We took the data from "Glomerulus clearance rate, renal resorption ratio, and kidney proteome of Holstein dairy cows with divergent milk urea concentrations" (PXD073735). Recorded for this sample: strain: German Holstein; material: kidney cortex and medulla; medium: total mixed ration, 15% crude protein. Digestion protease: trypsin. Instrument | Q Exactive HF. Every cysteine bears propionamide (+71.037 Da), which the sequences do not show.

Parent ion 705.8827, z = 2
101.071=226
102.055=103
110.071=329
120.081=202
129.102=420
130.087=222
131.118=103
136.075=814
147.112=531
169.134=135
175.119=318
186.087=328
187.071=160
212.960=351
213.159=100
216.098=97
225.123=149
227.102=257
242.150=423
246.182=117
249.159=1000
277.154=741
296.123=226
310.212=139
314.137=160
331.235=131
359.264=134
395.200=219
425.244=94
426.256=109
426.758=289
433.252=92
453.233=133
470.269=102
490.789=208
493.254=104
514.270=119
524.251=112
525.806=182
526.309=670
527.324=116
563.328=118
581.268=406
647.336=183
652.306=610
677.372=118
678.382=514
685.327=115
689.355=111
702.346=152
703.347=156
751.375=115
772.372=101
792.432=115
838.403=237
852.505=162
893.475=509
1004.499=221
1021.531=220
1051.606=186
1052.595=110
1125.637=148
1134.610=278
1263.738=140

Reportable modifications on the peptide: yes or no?
No, none.

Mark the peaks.
ion	m/z
y1 +K	147.11
y3 +LA	331.24
y6 +PSY	678.38
y7 +N	792.43
y8 +T	893.48
y9 +Q	1021.53
y10 +L	1134.61
b2 +YL	277.15
y1-H2O	129.10
y1-NH3	130.09
y9-NH3	1004.50
a2	249.16
imm(Q)	101.07
imm(Y)	136.08

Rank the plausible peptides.
- YLLQTNPSYLAK	almost certain, 99%

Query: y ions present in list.
y1, y3, y6, y7, y8, y9 and y10.